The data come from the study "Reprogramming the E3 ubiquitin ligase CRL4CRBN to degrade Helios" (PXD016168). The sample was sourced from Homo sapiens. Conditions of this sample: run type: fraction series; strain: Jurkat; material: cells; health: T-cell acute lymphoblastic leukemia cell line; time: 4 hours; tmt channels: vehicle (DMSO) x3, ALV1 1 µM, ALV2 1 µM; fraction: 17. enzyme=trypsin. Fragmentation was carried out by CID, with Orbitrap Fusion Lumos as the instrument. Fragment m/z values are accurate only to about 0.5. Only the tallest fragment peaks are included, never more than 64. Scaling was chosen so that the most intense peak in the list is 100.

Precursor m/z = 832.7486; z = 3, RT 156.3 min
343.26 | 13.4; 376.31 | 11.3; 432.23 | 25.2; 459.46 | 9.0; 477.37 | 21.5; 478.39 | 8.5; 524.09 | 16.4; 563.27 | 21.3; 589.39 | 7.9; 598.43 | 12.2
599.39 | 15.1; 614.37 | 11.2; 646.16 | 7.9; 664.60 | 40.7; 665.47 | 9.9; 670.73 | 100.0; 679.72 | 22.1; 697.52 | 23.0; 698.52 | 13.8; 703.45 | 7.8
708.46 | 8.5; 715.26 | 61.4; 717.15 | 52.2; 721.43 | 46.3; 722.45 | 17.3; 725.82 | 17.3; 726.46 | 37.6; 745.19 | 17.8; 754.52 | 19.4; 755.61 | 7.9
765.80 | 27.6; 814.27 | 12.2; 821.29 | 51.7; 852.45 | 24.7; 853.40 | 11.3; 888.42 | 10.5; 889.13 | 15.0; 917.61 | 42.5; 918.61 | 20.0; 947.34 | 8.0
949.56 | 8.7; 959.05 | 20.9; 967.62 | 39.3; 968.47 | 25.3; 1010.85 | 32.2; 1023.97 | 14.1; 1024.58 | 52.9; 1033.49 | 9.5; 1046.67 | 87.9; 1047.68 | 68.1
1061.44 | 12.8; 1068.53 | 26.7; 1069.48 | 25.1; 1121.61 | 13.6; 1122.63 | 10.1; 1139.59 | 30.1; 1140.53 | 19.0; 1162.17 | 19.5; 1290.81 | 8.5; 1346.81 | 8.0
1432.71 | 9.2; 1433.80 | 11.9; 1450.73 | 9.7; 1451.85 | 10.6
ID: [+229.1629]-IPSAVGYQ[+0.9840]PTLATDMGTMQER
Confidence in the match: 0.95
Modifications: a TMT 6/10/11-plex tag on the N-terminus and deamidation on Q8
Formula: C104[13C]4H175N26[15N]O36S2
Monoisotopic mass: 2495.2239 Da
Precursor mass error: +0.0 ppm
Share of listed intensity explained: 57%
Bonds covered: 13 of 20
Protein: ATP synthase F(1) complex subunit beta, mitochondrial (ATP5F1B, P06576)
Protein's organism: Homo sapiens
Measured neutral mass: 2495.224 Da
Peak annotations: {"y3 +QER": 432.23, "y4 +M": 563.27, "y6 +GT": 721.43, "y7 +M": 852.45, "y9 +TD": 1068.53, "y10 +A": 1139.59, "y13 +PTL": 1450.73, "y13++": 725.82, "b1 +[+229.1629]-I": 343.26, "b4 +PSA": 598.43, "b5 +V": 697.52, "b6 +G": 754.52, "b7 +Y": 917.61, "b7++": 459.46, "b8 +Q[+0.9840]": 1046.67, "b11++ +PTL": 679.72, "b12++ +A": 715.26, "b13++ +T": 765.80, "b15++ +DM": 888.42, "y6-H2O": 703.45, "y13-H2O": 1432.71, "b11-H2O++": 670.73, "b17++ or y8": 967.62, "y6 M+1": 722.45, "b6 M+1": 755.61, "y7 M+1": 853.40, "b7 M+1": 918.61, "b8 M+1": 1047.68, "y10 M+1": 1140.53, "y13 M+1": 1451.85}